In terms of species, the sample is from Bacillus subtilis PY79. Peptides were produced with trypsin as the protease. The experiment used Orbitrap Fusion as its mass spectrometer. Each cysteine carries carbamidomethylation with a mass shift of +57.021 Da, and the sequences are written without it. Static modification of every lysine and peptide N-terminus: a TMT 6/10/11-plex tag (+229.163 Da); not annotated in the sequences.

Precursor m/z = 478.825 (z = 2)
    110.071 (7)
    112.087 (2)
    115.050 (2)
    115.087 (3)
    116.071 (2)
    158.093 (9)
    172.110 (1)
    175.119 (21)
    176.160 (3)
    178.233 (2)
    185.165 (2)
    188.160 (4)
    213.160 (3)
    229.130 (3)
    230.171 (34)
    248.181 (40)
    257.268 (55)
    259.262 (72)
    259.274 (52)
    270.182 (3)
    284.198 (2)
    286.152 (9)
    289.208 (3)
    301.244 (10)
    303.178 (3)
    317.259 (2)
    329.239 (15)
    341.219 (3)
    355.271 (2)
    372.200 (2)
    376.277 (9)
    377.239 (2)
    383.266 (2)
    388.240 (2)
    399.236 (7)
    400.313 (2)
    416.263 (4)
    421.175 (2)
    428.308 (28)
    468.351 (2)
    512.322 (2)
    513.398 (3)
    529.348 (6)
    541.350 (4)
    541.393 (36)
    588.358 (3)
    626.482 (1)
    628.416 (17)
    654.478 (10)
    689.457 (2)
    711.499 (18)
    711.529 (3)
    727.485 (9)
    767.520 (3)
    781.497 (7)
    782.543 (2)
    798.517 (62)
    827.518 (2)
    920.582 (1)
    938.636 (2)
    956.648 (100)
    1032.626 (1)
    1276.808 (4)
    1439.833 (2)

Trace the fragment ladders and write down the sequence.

The neutral mass is 955.635 Da for the 2+ precursor at m/z 478.825.

The y-ion series, read from the C-terminus, with a start of 19.018 (water plus a proton):
y1 175.119: +156.101 = R
y 303.178: +128.059 = possibly Q, or A + G (order not shown)
y 416.263: +113.085 = L/I
y 529.348: +113.085 = L/I
y 628.416: +99.068 = V
Intact peptide (MH+) less the final y ion: 328.23 = V with the terminal +229.16

Reading the b ions from the N-terminus, with a proton (1.007) as the start:
b1 329.239: +328.232 = V with the terminal +229.16
b2 428.308: +99.069 = V
b3 541.393: +113.085 = L/I
b4 654.478: +113.085 = L/I
b5 711.499: +57.021 = G
b6 782.543: +71.044 = A
From: last b ion; to: whole peptide (MH+ - H2O); difference: 156.09 = R

The matched peptide reads VVIIGAR and has a calculated mass of 955.638 Da. Telling L from I takes more than these masses.

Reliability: 99%
Fragment matches: 112.087 [Imm-R-NH3], 158.093 [y1-NH3], 175.119 [y1], 229.130 [y2-NH3], 230.171 [cleaved tag], 284.198 [int. IIG], 286.152 [y3-NH3], 301.244 [a1], 303.178 [y3], 329.239 [b1], 383.266 [int. VIIG], 399.236 [y4-NH3], 400.313 [a2], 416.263 [y4], 428.308 [b2], 512.322 [y5-NH3], 513.398 [a3], 529.348 [y5], 541.393 [b3], 626.482 [a4], 628.416 [y6], 654.478 [b4], 711.499 [b5], 782.543 [b6], 956.648 [precursor]